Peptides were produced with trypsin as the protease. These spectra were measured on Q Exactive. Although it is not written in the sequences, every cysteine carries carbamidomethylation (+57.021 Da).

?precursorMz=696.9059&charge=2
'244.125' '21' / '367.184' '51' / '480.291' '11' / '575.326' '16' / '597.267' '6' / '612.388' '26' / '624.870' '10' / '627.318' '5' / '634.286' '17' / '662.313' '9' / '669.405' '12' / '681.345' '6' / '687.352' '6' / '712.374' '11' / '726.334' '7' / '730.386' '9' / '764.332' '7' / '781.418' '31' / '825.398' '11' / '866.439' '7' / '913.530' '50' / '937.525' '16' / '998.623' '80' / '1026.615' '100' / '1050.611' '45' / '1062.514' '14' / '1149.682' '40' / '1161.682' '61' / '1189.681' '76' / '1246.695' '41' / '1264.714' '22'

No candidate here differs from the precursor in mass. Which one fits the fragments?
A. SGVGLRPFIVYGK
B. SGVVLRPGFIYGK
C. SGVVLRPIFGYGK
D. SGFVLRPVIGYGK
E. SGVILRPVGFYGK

B = SGVVLRPGFIYGK. How many b and y ions match? 6 for A, 12 for B, 10 for C, 4 for D and 6 for E.

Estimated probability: 99%
Matched peaks:
y_4 480.291
y_7 +PGF 781.418
y_8 +R 937.525
y_9 +L 1050.611
y_10 +V 1149.682
y_11^2 +V 624.870
b_3 +SGV 244.125
b_6 +VLR 612.388
b_9 +PGF 913.530
b_10 +I 1026.615
b_11 +Y 1189.681
b_12 +G 1246.695
a_10 998.623
a_11 1161.682